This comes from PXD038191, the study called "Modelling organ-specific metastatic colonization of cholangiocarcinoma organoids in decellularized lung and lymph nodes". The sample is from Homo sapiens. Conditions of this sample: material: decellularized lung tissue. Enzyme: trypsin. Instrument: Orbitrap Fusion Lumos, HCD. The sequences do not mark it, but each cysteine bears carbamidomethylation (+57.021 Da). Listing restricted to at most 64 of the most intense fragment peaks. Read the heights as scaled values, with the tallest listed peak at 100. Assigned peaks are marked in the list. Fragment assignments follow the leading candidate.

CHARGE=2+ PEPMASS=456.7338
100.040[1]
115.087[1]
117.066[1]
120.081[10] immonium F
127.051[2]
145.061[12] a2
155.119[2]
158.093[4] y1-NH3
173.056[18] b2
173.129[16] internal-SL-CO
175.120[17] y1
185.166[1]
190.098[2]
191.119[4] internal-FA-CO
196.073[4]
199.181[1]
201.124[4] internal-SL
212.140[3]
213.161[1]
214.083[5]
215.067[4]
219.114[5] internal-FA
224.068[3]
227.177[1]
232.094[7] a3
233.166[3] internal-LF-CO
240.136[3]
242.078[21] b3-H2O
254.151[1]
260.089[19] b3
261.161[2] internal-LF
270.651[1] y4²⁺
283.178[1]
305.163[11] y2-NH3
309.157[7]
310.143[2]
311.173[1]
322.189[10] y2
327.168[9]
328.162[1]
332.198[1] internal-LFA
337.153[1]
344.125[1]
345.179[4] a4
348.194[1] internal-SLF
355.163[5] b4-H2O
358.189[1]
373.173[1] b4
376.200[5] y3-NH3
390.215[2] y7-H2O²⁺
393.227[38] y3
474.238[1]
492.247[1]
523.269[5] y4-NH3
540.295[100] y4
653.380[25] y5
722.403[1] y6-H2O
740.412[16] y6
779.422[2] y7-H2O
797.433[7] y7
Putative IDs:
- N(+0.98)GSLFAFR - confident, 99%
PTMs: deamidation on N1
Elemental formula: C42H61N11O12
Calculated mass: 911.4501 Da
Error: +3.2 ppm
Explained intensity: 85%
Bond coverage: 7 of 7
Organism: Homo sapiens
Neutral mass: 911.453 Da
Order taken from the database: none